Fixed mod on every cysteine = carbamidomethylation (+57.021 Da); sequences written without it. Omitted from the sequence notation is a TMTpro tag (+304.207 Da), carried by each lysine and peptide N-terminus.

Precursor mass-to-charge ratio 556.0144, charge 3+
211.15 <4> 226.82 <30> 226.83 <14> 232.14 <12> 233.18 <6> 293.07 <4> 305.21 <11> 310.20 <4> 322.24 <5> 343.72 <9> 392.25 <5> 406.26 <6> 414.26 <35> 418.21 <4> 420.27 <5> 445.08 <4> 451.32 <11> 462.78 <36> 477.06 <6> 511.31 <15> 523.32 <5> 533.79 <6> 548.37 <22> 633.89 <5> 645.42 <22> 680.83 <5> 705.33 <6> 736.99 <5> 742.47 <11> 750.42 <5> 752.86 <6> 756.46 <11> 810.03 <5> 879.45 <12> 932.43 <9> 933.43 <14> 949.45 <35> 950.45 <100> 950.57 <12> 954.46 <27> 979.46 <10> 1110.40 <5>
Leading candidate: RATPPPPPPK - firm, 99%
Mods: only the fixed ones | Elemental formula: C65[13C]14H130N16[15N]4O18 | Backbone bonds with an ion: 5 of 9 | Source protein: Uncharacterized protein (Bd1937, Q6MLR9) | Position in protein: 344-353 | Stretches of unproven order: R1-P5
Interpreted peaks: 305.21 whole tag, 414.26 b5 2+, 420.27 y5 2+, 451.32 y1, 462.78 b6 2+, 511.31 b7 2+, 548.37 y2, 645.42 y3, 742.47 y4

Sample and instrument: Sample: Bdellovibrio bacteriovorus HD100. Conditions of this sample: strain: HD100 and K-12 MG1655; material: cell pellet; genotype: wild type; medium: Ca/HEPES buffer. Proteins were subjected to digestion with trypsin. Instrument of acquisition: Orbitrap Fusion Lumos.